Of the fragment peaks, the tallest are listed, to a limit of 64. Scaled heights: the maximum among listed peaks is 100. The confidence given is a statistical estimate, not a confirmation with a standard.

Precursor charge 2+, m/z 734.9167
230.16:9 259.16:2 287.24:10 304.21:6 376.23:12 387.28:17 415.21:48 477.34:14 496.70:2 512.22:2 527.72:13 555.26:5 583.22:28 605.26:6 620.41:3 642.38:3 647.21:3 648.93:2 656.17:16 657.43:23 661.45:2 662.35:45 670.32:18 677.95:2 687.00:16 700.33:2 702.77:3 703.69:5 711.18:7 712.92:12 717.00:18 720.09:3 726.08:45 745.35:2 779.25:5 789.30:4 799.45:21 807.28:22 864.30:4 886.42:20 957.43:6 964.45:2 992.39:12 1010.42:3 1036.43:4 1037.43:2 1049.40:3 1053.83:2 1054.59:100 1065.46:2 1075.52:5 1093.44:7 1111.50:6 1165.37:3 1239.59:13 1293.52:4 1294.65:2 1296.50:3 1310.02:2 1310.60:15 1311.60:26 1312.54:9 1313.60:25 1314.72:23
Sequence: (tmt)-GQPASHGQTK(tmt) (confidence 0.99)
Modifications: a TMT 6/10/11-plex tag on the N-terminus and a TMT 6/10/11-plex tag on K10
Mass error: -0.8 ppm
Cleavages seen: 9 of 9
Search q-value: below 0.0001
Species: Mus musculus
Neutral mass: 1467.819 Da
Order not fixed by the main ion series: none
Explained peaks: 259.16 -> a1, 287.24 -> b1, 376.23 -> y1, 387.28 -> a2, 415.21 -> b2, 477.34 -> y2, 512.22 -> b3, 527.72 -> y8²⁺, 555.26 -> a4, 583.22 -> b4, 605.26 -> y3, 642.38 -> a5, 662.35 -> y4, 670.32 -> b5, 726.08 -> parent-H2O²⁺, 789.30 -> b6-H2O, 799.45 -> y5, 807.28 -> b6, 864.30 -> b7, 886.42 -> y6, 957.43 -> y7, 992.39 -> b8, 1036.43 -> y8-H2O, 1054.59 -> y8, 1075.52 -> b9-H2O, 1093.44 -> b9

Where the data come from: organism=Mus musculus. Proteins were cut into peptides with trypsin. The fragmentation method was CID, and the measurements were made on Orbitrap Eclipse. The fragment scans are low resolution (about ±0.5 m/z).